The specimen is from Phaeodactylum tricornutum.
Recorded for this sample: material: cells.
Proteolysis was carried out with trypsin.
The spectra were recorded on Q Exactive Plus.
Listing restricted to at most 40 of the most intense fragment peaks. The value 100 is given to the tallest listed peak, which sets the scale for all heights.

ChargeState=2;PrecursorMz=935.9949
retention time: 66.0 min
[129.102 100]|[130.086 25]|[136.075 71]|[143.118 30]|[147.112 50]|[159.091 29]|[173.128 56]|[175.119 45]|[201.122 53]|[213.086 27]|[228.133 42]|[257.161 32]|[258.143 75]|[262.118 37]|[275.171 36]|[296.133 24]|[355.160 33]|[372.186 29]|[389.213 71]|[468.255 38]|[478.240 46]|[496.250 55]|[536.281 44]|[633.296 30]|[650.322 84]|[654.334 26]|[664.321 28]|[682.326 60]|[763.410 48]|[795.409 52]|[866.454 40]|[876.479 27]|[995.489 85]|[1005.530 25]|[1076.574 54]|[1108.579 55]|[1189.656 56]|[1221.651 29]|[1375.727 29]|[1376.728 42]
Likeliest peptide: TVGTHWLAEIINFNQK
Conf.: near certain, 99%
Lower-ranked matches: none
Modifications: none
Chemical formula: C86H131N23O24
Intensity explained: 89%
Bonds covered: 13 of 15
Residues the ladder does not order: T1-V2, T4-H5
Fragment annotation: y1 at 147.11 | y2 at 275.17 | y3 at 389.21 | y4 at 536.28 | y5 at 650.32 | y6 at 763.41 | y7 at 876.48 | y8 at 1005.53 | y9 at 1076.57 | y10 at 1189.66 | y11 at 1375.73 | b2 at 201.12 | b3 at 258.14 | b5 at 496.25 | b6 at 682.33 | b7 at 795.41 | b8 at 866.45 | b9 at 995.49 | b10 at 1108.58 | b11 at 1221.65 | y1-H2O at 129.10 | y1-NH3 at 130.09 | y2-H2O at 257.16 | y3-NH3 at 372.19 | y5-NH3 at 633.30 | b5-H2O at 478.24 | b6-H2O at 664.32 | a2 at 173.13 | a5 at 468.26 | a6 at 654.33 | internal IN at 228.13 | internal NF at 262.12 | internal GTH at 296.13 | Imm-W at 159.09 | y11 M+1 at 1376.73